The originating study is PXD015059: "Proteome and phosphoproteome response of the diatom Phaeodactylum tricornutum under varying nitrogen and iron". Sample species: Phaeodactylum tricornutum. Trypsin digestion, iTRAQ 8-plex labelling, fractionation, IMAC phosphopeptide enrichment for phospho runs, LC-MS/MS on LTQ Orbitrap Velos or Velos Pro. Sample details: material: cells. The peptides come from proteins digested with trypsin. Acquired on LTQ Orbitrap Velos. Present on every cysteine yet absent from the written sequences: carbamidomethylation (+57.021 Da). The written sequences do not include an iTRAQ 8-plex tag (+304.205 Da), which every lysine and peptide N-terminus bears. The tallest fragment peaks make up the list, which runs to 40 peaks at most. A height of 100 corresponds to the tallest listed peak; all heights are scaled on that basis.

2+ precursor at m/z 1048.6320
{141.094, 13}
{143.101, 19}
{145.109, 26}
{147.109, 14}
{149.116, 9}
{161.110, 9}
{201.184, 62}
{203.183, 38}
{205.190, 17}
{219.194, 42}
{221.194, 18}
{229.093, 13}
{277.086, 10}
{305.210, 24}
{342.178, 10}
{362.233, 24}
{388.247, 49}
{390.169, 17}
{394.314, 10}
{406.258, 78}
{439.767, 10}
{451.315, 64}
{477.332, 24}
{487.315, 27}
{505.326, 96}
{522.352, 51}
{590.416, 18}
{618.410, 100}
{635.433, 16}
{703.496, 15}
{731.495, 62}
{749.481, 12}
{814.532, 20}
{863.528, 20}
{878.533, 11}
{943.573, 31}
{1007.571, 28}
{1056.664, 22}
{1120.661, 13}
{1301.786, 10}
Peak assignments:
451.32: y1 +K
522.35: y2 +A
635.43: y3 +I
749.48: y4 +N
863.53: y5 +N
406.26: b1 +T
505.33: b2 +V
618.41: b3 +L
731.50: b4 +I
878.53: b5 +M[Oxidation]
1007.57: b6 +E
1120.66: b7 +L
487.32: b2-H2O
814.53: b5-CH4SO
943.57: b6-CH4SO
477.33: a2
590.42: a3
703.50: a4
229.09: internal NN
277.09: internal M[Oxidation]E
342.18: internal INN
390.17: internal IM[Oxidation]E
305.21: cleaved tag
Best hit: TVLIM[Oxidation]ELINNIAK (prob. 99%)
PTMs: oxidation on M5 | Formula: C80[13C]14H166N22[15N]2O26S | Monoisotopic mass: 2095.2536 Da | Error: -2.0 ppm | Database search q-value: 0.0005 | Protein: ATP synthase subunit beta, chloroplastic (atpB, A0T0D2) | Taxon: Phaeodactylum tricornutum | Neutral mass: 2095.249 Da | Residues the ladder does not order: none